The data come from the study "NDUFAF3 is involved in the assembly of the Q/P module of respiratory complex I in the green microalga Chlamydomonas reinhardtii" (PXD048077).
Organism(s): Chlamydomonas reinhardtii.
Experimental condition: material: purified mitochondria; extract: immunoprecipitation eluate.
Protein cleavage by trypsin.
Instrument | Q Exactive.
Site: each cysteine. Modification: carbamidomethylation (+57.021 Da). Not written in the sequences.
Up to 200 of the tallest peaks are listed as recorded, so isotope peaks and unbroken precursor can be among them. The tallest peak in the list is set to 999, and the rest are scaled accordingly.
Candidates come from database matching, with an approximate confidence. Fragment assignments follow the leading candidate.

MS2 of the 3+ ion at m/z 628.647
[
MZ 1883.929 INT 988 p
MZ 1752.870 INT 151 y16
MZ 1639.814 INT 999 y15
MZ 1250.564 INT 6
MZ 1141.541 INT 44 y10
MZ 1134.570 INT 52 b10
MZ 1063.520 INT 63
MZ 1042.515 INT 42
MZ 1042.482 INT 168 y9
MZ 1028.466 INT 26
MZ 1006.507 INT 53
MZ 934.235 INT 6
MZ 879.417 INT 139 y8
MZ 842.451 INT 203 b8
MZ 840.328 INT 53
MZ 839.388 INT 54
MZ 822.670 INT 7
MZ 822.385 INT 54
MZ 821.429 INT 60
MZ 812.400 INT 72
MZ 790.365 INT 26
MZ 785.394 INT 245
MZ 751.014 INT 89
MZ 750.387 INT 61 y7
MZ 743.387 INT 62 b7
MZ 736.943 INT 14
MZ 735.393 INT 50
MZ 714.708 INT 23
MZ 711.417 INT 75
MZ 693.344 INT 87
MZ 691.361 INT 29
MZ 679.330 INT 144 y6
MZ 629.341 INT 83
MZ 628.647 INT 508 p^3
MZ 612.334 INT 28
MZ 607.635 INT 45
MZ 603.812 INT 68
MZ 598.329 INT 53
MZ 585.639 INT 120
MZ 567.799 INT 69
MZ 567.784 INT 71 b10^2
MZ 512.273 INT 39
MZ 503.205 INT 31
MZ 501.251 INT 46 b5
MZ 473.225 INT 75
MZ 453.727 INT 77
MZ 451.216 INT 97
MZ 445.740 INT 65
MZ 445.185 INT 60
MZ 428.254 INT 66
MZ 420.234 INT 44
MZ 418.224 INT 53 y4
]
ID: MLAANNKVYEAFNPSSK (99%)
Modified residues: none
Chemical formula: C83H130N22O26S
Calculated mass: 1882.9247 Da
Intensity explained: 63%
Cleavages seen: 9 of 16
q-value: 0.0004
Protein match: Uncharacterized protein (CHLRE_17g721300v5, A8J6F2)
Protein positions: 95-111
Measured neutral mass: 1882.919 Da
Order taken from the database: A3-N5, N6-K7, F12-N13, P14-K17